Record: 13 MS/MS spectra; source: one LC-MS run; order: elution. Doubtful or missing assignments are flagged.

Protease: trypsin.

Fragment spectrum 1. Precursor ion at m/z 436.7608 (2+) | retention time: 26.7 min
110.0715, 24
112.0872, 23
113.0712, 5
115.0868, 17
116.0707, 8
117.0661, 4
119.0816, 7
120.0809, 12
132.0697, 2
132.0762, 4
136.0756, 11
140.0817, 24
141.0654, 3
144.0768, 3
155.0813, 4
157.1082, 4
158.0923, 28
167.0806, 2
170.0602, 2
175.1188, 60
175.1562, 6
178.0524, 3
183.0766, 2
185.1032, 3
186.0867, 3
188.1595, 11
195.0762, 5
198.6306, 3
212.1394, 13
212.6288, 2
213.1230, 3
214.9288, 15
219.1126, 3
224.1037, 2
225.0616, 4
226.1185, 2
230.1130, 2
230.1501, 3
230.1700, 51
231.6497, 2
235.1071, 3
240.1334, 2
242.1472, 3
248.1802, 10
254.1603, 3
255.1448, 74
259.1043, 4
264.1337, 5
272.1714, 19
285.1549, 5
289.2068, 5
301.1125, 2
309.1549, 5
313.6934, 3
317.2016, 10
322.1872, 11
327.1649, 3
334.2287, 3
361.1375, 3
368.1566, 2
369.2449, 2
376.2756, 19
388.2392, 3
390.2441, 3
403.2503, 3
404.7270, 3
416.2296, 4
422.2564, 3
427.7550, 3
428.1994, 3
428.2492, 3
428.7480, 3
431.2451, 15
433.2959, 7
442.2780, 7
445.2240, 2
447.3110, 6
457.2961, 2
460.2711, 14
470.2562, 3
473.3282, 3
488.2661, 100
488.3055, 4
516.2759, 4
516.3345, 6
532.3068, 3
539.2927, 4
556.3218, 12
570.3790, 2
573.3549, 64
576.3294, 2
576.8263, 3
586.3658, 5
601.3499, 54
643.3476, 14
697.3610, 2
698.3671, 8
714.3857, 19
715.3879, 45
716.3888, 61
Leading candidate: no confident match

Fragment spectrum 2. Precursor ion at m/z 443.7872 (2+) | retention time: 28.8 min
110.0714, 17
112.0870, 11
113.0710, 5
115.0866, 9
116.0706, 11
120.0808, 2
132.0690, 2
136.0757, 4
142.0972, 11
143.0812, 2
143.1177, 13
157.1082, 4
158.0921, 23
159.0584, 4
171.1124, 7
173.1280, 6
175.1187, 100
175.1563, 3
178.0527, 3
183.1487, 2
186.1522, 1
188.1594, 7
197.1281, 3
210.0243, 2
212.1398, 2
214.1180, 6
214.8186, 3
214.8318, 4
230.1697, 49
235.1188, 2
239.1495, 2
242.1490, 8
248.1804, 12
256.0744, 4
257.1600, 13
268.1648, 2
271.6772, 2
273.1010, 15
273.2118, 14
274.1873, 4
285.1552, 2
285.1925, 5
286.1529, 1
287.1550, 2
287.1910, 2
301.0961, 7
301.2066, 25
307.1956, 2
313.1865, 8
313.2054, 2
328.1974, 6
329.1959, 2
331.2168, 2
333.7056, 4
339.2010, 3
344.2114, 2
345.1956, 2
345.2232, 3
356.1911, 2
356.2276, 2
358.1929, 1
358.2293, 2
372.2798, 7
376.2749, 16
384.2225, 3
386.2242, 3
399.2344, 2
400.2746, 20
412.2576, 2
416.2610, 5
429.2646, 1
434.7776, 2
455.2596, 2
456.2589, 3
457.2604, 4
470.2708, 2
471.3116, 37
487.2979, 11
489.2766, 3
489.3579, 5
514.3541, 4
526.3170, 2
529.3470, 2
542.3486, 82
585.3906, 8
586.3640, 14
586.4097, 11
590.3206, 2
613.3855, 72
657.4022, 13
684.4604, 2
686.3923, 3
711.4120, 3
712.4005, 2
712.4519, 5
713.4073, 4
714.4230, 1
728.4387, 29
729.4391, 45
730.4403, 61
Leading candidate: (tmt)-AVAAAVR
Confidence in the match: probable
Modified residues: a TMT 6/10/11-plex tag on the N-terminus
Chemical formula: C36[13C]4H72N11[15N]O10
Mass error: -0.0 ppm
Intensity explained: 59%
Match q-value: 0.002
Peak assignments:
175.12	y(1)
274.19	y(2)
345.22	y(3)
416.26	y(4)
487.30	y(5)
586.36	y(6)
301.21	b(1)
400.27	b(2)
471.31	b(3)
542.35	b(4)
613.39	b(5)
712.45	b(6)
157.11	y(1)-18
158.09	y(1)-17
257.16	y(2)-17
328.20	y(3)-17
399.23	y(4)-17
470.27	y(5)-17
273.21	a(1)
372.28	a(2)
514.35	a(4)
585.39	a(5)
684.46	a(6)
434.78	prec-18^2
115.09	internal-AA-28
143.08	internal-AA
143.12	internal-VA-28
171.11	internal-VA
214.12	internal-AAA
242.15	internal-VAA
313.19	internal-VAAA
112.09	imm. R-17
230.17	whole tag

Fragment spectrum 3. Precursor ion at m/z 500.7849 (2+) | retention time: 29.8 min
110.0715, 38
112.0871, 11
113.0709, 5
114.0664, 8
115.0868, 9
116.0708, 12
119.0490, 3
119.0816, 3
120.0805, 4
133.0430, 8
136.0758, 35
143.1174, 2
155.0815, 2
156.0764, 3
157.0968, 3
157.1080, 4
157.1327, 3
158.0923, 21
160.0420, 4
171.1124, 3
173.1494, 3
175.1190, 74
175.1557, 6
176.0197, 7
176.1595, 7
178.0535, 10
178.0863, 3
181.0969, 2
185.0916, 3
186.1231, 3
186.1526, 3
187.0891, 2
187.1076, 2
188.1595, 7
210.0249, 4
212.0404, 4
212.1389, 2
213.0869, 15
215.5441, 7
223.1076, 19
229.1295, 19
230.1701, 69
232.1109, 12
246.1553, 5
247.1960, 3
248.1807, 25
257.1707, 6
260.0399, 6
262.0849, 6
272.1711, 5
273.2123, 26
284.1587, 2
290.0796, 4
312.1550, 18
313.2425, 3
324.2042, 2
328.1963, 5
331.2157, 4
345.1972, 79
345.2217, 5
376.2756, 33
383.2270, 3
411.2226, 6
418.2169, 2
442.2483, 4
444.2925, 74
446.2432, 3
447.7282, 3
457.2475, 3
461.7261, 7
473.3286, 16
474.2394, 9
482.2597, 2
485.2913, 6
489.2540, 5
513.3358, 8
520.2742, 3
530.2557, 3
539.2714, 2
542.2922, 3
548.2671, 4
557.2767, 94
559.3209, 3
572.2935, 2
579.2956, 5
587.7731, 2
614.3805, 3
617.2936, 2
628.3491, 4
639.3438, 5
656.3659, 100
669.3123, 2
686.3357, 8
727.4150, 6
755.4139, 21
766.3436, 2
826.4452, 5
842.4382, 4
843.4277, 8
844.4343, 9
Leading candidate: (tmt)-DPLAEAR
Confidence in the match: outside chance
Peak assignments:
175.12	y(1)
246.16	y(2)
446.24	y(4)
559.32	y(5)
656.37	y(6)
345.20	b(1)
442.25	b(2)
755.41	b(5)
826.45	b(6)
157.11	y(1)-18
158.09	y(1)-17
229.13	y(2)-17
542.29	y(5)-17
639.34	y(6)-17
727.42	a(5)
411.22	internal-PLAE
482.26	internal-PLAEA
112.09	imm. R-17
230.17	whole tag

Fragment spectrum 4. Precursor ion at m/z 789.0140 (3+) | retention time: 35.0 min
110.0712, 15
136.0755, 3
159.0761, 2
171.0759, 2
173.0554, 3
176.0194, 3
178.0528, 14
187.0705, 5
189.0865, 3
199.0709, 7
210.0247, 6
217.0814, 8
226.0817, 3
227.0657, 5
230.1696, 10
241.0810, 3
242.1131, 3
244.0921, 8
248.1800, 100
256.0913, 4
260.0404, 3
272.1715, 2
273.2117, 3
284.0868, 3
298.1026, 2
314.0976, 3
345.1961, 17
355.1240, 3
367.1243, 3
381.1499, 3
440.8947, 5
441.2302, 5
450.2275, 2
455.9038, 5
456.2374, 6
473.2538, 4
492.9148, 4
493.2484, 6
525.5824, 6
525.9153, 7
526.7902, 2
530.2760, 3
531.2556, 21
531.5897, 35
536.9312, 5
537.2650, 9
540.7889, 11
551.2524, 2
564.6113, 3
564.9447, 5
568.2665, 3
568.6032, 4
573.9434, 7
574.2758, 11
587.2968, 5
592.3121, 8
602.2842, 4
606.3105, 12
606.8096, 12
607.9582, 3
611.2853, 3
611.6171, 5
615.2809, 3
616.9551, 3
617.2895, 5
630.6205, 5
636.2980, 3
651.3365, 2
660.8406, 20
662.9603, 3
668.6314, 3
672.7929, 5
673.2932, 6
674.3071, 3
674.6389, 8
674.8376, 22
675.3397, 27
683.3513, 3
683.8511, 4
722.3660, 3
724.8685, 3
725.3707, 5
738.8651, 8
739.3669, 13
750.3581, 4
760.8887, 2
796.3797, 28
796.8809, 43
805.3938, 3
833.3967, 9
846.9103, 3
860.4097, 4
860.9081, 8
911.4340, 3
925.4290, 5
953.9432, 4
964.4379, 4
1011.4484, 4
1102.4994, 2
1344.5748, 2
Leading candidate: not identified

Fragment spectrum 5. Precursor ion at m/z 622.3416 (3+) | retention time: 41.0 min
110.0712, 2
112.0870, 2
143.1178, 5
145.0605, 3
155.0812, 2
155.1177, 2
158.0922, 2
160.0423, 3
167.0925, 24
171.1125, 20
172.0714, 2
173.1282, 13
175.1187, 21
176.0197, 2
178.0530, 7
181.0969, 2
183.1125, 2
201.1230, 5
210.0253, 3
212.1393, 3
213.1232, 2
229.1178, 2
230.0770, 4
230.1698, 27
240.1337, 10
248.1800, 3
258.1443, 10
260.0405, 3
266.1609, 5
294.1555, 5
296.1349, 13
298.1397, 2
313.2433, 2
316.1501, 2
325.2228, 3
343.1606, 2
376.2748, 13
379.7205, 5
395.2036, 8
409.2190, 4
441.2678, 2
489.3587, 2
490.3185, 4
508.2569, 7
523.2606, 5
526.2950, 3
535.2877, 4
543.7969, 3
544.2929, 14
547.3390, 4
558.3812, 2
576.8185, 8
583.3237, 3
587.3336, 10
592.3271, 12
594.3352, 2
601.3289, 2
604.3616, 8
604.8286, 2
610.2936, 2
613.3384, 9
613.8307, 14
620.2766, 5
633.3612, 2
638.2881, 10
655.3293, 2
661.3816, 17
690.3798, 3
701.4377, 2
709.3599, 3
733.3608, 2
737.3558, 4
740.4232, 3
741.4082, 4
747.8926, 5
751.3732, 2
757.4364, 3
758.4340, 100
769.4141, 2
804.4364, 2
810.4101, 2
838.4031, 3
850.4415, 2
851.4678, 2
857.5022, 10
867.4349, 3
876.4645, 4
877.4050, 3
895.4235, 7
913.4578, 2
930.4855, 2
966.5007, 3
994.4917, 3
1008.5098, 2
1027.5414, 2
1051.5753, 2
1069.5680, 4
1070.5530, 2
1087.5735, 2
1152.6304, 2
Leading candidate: no confident match

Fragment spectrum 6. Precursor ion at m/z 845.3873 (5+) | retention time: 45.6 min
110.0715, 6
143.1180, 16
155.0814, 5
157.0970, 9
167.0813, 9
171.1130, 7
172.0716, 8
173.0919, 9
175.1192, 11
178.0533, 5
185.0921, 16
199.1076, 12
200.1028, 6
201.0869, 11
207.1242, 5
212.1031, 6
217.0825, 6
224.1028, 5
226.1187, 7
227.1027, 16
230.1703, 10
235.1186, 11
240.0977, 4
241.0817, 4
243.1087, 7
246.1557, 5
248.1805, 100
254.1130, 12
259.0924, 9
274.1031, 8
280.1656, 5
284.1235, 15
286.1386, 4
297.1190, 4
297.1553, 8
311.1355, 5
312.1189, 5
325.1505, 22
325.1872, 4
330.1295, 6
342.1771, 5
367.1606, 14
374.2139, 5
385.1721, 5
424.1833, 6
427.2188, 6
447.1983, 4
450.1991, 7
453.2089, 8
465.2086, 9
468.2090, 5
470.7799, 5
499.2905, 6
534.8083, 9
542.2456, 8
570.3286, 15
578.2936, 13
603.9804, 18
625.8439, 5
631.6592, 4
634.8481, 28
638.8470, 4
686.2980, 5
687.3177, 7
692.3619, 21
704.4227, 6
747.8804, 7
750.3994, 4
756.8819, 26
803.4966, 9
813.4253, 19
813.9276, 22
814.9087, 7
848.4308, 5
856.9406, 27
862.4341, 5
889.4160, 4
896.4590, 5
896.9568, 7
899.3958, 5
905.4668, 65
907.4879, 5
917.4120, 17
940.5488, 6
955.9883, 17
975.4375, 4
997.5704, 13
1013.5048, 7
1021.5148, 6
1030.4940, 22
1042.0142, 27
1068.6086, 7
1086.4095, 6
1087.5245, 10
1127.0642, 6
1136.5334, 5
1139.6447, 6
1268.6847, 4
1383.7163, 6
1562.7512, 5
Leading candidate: not identified

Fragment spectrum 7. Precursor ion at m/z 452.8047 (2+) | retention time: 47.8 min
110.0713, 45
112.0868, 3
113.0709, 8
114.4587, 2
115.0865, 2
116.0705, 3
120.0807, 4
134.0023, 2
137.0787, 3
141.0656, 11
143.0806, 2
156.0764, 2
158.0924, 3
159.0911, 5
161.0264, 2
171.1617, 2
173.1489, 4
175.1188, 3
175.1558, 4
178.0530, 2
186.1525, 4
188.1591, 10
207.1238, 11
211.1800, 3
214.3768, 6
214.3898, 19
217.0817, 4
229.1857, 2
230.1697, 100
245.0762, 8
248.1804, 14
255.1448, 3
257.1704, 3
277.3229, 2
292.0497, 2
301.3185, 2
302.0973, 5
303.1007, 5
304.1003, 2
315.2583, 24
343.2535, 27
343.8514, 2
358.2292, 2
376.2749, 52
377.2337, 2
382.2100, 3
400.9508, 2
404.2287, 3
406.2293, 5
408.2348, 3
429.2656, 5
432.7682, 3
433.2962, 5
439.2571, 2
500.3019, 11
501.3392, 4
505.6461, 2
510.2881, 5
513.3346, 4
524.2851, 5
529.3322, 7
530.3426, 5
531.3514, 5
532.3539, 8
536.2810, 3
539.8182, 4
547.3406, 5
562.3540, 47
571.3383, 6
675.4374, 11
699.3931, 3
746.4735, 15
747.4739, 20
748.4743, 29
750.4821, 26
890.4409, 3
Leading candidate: unknown

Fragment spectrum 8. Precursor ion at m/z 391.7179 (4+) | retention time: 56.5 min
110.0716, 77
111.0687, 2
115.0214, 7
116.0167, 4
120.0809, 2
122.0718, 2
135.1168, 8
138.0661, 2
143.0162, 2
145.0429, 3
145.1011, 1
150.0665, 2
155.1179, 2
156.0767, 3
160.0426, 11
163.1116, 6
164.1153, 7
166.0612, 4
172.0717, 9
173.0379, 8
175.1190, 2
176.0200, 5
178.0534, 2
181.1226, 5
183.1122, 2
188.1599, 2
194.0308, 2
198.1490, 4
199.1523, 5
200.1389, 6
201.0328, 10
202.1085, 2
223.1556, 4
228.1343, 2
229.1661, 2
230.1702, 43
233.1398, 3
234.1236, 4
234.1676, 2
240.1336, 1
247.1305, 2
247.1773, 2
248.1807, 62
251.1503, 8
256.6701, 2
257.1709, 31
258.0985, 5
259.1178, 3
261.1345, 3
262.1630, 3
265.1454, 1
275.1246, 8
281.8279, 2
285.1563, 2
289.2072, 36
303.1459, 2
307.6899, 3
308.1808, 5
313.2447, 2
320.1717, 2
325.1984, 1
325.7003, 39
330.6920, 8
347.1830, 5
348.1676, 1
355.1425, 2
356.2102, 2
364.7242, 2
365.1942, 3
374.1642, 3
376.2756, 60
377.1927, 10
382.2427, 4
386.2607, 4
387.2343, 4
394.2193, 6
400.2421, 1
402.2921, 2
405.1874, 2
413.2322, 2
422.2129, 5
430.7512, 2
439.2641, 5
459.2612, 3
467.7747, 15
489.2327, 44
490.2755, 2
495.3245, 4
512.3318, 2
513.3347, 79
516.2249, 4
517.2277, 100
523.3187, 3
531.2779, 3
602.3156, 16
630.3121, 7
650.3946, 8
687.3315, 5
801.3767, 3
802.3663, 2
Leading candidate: (tmt)-MSQATRM(ox)HK(tmt)
Confidence in the match: uncertain
Peak assignments:
376.28	y(1)
513.33	y(2)
257.17	y(2)^2
330.69	y(3)^2
459.26	y(5)^2
495.32	y(2)-18
630.31	b(4)-17
110.07	imm. H
230.17	whole tag

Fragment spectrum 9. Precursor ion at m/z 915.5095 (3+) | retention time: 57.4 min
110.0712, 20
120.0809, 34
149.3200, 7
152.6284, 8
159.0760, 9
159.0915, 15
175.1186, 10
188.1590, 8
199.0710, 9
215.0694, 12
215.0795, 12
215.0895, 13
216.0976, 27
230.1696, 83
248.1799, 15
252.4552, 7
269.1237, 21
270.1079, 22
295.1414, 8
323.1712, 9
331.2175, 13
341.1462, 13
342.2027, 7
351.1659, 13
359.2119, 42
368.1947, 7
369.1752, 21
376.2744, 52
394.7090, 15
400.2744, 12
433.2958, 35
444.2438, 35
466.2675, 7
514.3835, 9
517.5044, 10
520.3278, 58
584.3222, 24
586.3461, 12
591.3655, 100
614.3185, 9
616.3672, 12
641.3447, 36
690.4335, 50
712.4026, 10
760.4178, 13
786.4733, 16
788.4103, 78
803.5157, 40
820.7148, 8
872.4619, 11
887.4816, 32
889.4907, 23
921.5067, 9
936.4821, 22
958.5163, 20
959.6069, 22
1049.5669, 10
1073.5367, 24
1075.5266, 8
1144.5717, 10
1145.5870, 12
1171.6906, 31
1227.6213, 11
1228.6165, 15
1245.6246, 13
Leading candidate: unassigned

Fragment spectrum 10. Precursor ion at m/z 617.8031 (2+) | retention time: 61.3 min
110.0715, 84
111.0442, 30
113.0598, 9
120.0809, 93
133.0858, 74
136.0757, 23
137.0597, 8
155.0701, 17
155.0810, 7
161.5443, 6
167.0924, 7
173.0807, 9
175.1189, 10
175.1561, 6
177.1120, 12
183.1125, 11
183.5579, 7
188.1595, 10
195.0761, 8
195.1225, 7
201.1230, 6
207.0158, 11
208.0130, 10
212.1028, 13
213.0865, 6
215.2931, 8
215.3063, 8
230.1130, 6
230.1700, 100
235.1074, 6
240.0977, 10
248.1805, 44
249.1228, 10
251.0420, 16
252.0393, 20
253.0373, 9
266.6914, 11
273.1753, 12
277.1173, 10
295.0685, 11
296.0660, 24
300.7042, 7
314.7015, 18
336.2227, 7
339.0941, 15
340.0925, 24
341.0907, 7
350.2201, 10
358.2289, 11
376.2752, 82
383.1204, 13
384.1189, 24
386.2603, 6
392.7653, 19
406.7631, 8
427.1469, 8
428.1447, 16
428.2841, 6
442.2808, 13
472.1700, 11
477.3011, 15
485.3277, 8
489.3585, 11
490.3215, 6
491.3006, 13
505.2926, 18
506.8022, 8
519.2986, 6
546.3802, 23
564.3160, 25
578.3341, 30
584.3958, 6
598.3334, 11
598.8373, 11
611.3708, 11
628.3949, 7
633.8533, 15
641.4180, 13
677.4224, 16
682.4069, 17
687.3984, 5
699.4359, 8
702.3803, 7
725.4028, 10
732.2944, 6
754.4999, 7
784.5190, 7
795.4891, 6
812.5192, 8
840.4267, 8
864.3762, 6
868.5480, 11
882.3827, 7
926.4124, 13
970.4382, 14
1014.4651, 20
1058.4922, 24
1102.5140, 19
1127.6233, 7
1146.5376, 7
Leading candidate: unidentified
Part of the spectrum fits: (tmt)-VGVVGIGGLGHMGIK(tmt), 3+, precursor 618.05. Ions: y(1) 376.28, b(2) 386.26, b(3) 485.33, y(2) 489.36, y(3) 546.38, b(4) 584.40, b(5) 641.42, y(4) 677.42, b(6) 754.50, b(8) 868.55

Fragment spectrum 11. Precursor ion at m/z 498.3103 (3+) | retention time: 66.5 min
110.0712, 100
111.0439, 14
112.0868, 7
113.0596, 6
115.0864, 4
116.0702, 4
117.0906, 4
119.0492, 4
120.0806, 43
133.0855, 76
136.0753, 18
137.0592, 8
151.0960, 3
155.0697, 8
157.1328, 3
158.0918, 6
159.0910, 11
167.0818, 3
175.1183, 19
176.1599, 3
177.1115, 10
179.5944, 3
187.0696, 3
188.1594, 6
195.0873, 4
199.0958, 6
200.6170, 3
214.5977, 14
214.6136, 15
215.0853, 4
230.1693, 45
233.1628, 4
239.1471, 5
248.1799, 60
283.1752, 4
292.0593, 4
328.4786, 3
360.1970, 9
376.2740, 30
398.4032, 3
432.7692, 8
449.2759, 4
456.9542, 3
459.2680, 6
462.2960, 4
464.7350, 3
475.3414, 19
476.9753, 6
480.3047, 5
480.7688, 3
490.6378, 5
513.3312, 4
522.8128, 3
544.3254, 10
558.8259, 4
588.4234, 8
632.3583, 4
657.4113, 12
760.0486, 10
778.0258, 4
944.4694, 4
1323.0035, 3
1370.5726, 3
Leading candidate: none found

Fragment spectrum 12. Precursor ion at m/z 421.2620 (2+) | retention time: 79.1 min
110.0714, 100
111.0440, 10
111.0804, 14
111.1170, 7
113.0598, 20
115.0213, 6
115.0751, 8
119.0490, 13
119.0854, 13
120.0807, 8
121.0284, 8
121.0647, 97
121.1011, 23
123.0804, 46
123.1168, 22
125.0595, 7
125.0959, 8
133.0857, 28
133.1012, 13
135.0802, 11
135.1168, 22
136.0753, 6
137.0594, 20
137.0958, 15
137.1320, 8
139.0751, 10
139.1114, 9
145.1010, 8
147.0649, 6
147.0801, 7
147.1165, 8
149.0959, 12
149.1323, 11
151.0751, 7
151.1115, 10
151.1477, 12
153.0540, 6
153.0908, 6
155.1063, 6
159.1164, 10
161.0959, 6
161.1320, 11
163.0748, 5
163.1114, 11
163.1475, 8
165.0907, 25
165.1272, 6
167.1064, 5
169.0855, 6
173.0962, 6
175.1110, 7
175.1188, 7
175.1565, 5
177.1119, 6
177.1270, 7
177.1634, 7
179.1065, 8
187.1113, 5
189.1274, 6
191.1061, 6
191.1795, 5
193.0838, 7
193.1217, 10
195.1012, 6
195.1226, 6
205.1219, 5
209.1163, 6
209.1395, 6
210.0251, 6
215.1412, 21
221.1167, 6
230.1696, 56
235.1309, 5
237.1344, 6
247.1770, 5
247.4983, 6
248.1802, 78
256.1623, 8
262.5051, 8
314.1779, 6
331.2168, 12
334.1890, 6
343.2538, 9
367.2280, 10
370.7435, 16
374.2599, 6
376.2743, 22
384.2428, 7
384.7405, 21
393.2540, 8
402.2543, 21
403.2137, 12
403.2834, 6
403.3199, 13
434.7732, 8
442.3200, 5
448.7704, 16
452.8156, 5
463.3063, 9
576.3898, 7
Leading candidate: no reliable match

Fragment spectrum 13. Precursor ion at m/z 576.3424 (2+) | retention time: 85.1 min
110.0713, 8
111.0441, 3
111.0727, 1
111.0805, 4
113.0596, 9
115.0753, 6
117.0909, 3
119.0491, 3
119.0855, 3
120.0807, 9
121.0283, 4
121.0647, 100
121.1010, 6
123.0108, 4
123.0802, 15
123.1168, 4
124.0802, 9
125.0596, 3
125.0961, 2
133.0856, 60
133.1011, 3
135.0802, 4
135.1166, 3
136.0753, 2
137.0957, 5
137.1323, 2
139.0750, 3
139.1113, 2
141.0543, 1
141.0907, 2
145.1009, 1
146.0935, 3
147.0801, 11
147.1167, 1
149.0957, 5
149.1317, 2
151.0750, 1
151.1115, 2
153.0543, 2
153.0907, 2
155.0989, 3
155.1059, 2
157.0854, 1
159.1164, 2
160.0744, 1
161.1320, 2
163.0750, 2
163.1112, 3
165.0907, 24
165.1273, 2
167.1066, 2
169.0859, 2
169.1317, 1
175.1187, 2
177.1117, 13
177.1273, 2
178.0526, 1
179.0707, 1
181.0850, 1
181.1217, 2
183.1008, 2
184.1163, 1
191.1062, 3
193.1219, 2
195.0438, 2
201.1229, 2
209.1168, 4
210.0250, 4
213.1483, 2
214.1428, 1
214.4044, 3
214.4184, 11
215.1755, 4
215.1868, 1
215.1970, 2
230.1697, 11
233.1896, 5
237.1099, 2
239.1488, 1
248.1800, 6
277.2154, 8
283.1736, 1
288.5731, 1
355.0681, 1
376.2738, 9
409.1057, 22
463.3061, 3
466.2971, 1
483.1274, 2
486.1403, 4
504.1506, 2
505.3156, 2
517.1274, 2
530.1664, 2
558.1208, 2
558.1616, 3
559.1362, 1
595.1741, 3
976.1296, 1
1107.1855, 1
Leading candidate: unidentified